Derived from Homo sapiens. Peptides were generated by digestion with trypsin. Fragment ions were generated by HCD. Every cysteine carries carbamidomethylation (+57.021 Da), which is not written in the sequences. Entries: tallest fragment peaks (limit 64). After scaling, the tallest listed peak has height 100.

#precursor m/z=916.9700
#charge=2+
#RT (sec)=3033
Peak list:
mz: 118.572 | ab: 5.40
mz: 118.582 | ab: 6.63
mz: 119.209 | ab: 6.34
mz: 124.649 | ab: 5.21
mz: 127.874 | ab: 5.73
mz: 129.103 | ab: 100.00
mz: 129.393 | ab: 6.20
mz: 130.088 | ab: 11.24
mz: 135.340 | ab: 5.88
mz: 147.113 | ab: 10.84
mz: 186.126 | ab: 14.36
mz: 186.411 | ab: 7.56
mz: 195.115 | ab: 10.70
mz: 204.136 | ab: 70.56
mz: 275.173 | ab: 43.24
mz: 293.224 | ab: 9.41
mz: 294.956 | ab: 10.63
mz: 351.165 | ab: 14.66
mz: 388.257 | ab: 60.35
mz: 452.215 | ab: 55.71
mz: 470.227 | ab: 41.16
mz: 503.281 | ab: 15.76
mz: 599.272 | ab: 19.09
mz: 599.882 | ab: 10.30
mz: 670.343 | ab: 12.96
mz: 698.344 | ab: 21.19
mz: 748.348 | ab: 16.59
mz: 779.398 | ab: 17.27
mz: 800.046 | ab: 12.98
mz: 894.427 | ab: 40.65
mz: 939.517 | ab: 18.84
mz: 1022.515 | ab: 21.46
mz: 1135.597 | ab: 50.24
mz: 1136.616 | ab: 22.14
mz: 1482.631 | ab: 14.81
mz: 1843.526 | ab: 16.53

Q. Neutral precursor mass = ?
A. The m/z less the proton mass (1.00728), all multiplied by 2, is 1831.925 Da.

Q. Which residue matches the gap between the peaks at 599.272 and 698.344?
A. The gap equals 99.072 and corresponds to valine (V), which has a residue mass of 99.068.

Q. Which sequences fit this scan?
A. [Gln->pyro-Glu]-QTKEEVLKDFEDLAGK
Probability correct: 99%
Next best: none

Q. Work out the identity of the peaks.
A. 147.113: y1 | 204.136: y2 | 275.173: y3 | 388.257: y4 | 503.281: y5 | 779.398: y7 | 894.427: y8 | 1022.515: y9 | 1135.597: y10 | 470.227: b4 | 599.272: b5 | 698.344: b6 | 939.517: b8 | 129.103: y1-H2O | 130.088: y1-NH3 | 186.126: y2-H2O | 452.215: b4-H2O | 670.343: a6

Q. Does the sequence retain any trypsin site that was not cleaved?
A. 2, C-terminal to K3 and K8.

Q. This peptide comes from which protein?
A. tRNA (guanine(6)-N(2))-methyltransferase THUMP3 (THUMPD3, Q9BV44), residues 108 to 123.